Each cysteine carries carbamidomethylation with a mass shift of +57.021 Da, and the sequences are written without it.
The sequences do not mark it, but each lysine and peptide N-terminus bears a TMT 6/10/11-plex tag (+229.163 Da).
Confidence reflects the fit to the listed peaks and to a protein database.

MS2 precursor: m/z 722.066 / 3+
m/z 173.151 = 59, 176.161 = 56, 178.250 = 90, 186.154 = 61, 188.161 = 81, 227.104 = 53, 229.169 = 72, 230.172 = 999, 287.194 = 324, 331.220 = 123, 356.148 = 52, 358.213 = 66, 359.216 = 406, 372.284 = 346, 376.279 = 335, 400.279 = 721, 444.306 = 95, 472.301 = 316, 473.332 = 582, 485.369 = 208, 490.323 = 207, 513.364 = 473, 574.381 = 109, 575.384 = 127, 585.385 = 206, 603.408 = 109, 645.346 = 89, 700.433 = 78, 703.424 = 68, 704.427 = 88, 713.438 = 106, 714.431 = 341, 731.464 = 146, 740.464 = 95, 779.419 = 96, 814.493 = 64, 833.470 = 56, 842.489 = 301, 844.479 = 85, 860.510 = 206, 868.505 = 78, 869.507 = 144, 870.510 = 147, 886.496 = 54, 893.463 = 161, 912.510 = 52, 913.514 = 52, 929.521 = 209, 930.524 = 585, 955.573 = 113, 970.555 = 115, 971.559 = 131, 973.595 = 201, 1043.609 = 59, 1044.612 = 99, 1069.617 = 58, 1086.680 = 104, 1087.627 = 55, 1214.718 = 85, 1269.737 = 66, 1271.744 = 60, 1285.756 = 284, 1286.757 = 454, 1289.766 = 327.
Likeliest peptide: YVSAENIVGGTPNQEK, low
Neutral mass: 2163.176 Da
Peak assignments: 376.279: y1; 844.479: y5; 779.419: b5; 893.463: b6; 230.172: intact tag

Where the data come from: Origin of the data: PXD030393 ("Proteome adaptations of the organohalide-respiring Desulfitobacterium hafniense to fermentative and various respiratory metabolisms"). Species sampled: Desulfitobacterium hafniense DCB-2. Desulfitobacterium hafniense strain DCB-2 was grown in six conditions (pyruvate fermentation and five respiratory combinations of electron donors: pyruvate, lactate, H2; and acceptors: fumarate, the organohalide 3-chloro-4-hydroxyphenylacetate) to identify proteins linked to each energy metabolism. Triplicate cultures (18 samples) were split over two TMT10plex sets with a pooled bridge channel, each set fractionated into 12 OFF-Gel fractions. Sample details: strain: DCB-2; material: cells; extract: OFF-Gel peptide fraction; fraction: 02. Protease for the digest: trypsin. Acquisition details: instrument Orbitrap Fusion Lumos, fragmentation HCD.